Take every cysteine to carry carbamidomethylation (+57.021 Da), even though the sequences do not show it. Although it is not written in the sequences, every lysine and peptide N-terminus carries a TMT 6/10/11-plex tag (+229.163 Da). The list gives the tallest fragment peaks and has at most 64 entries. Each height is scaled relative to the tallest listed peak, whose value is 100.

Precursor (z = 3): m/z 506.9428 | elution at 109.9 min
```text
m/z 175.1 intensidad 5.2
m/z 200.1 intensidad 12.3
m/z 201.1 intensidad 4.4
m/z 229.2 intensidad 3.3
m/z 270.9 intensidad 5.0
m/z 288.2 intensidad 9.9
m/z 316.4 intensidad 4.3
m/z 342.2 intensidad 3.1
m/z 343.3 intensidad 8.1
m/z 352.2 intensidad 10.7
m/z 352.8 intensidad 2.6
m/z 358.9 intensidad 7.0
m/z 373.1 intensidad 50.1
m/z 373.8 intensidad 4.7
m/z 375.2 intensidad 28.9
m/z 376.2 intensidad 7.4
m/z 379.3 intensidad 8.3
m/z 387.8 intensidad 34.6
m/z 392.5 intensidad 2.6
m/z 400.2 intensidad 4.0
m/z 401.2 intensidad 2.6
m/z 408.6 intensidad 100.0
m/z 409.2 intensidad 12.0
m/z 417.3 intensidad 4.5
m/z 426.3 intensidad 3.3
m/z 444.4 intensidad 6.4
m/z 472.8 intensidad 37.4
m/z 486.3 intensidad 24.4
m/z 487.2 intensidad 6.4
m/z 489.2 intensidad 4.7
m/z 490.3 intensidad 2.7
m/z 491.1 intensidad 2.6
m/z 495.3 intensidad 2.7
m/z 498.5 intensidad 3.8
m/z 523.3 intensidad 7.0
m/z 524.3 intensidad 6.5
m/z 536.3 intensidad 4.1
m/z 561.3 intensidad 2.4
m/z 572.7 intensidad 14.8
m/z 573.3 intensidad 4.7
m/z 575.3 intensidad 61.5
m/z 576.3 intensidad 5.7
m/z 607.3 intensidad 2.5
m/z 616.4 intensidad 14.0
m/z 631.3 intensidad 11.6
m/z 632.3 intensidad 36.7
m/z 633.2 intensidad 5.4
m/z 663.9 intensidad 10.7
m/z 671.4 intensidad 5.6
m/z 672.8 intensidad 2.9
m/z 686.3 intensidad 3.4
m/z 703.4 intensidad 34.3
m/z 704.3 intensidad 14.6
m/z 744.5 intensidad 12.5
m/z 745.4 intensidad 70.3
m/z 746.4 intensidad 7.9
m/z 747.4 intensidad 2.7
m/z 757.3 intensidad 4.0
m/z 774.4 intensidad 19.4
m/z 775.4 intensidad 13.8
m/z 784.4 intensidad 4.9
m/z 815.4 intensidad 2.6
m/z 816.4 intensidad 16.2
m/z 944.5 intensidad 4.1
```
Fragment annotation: nothing assigned
Candidate: no reliable match

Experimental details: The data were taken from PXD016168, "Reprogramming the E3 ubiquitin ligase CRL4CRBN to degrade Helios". Sample origin: Homo sapiens. Sample conditions: run type: fraction series; strain: Jurkat; material: cells; health: T-cell acute lymphoblastic leukemia cell line; time: 4 hours; tmt channels: vehicle (DMSO) x3, ALV1 1 µM, ALV2 1 µM; fraction: 5. The peptides come from proteins digested with trypsin. Instrument: Orbitrap Fusion Lumos (fragmentation by CID). The fragment scans are low resolution (about ±0.5 m/z).